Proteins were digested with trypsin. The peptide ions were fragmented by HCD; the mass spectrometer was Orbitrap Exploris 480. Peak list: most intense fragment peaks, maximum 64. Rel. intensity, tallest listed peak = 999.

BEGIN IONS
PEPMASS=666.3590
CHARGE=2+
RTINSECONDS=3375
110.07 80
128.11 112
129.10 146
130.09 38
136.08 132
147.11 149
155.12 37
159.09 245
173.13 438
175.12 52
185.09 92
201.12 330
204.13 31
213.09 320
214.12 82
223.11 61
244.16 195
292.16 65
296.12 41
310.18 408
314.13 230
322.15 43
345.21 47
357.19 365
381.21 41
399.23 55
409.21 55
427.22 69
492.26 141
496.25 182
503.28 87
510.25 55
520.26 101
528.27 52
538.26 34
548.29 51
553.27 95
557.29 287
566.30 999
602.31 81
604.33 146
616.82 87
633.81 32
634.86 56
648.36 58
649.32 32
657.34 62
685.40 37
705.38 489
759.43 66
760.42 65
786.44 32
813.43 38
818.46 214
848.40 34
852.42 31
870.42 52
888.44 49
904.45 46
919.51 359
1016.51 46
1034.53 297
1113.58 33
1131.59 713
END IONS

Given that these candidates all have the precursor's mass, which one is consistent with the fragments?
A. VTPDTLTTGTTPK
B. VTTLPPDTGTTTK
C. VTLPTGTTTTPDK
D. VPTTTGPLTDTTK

A = VTPDTLTTGTTPK. The matched b and y ions number 13 for A, 5 for B, 5 for C and 5 for D.

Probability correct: 99%
Explained peaks: y11^2 at 566.30 | y11 at 1131.59 | y7 at 705.38 | a2 at 173.13 | y9 at 919.51 | b2 at 201.12 | int(PD) at 213.09 | y10 at 1034.53 | y11-18^2 at 557.29 | int(TPD) at 314.13 | y8 at 818.46 | y2 at 244.16 | y1 at 147.11 | y1-18 at 129.10 | y6 at 604.33 | int(PD-28) at 185.09 | y5 at 503.28 | y12^2 at 616.82 | int(PDTLT) at 528.27 | y3 at 345.21 | int(TPD-18) at 296.12 | y1-17 at 130.09 | y11-18 at 1113.58